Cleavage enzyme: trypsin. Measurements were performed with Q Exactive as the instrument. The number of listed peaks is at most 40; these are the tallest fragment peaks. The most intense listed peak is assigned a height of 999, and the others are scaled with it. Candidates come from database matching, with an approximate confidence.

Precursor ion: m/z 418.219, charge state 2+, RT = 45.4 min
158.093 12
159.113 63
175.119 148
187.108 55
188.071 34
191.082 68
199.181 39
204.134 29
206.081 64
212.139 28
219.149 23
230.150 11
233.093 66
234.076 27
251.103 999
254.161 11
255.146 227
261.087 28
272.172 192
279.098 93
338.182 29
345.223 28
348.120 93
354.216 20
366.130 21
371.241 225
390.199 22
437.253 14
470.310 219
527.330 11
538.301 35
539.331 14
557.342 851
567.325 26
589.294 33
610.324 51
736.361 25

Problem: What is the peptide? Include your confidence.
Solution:
1) DYSVVPR, very high, 99%

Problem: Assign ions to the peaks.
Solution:
  175.119 y1
  272.172 y2
  371.241 y3
  470.310 y4
  557.342 y5
  279.098 b2
  366.130 b3
  158.093 y1-NH3
  254.161 y2-H2O
  255.146 y2-NH3
  354.216 y3-NH3
  539.331 y5-H2O
  261.087 b2-H2O
  348.120 b3-H2O
  251.103 a2
  159.113 internal SV-CO
  187.108 internal SV